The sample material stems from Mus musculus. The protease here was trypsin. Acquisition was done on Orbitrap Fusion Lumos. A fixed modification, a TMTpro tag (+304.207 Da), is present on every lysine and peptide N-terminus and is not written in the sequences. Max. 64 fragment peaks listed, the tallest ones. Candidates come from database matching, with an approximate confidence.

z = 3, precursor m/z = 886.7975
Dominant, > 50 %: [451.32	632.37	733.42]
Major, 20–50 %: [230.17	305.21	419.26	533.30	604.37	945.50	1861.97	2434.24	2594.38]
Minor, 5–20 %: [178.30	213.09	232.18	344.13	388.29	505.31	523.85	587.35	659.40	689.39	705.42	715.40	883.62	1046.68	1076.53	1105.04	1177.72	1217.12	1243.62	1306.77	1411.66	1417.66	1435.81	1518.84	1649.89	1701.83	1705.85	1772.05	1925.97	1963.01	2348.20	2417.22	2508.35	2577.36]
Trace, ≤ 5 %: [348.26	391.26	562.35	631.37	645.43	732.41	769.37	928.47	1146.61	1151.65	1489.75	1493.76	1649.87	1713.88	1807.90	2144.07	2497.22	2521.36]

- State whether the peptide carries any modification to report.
  Yes, it is modified: oxidation on M8.

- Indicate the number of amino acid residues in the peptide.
  A total of 14 residues.

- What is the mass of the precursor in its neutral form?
  It is 2657.371 Da, since (m/z − 1.00728) × 3 gives that value.

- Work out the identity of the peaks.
  * 733.42 = b4
* 632.37 = b3
* 451.32 = y1
* 533.30 = b2
* 945.50 = b6
* 1861.97 = y10-CH4SO
* 305.21 = cleaved tag
* 604.37 = a3
* 419.26 = b1
* 1177.72 = y4
* 883.62 = y2
* 1306.77 = y5
* 1046.68 = y3
* 505.31 = a2
* 213.09 = int PD
* 1925.97 = y10
* 1076.53 = b7
* 715.40 = b4-H2O
* 1963.01 = y11-CH4SO
* 1649.89 = y8-CH4SO
* 705.42 = a4
* 1417.66 = b10-CH4SO
* 344.13 = int PDM
* 1518.84 = y7-CH4SO
* 1435.81 = y6
* 523.85 = y3^2
* 2144.07 = b13-CH4SO
* 391.26 = a1
* 928.47 = b6-NH3
* 1713.88 = y8

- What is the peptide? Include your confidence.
  NNVTPDMM[+15.9949]EEMYKK
How sure: very likely

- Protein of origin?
  Large ribosomal subunit protein uL18 (Rpl5, P47962), residues 229 to 242.

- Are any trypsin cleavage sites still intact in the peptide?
  Number missed: 1, directly after K13.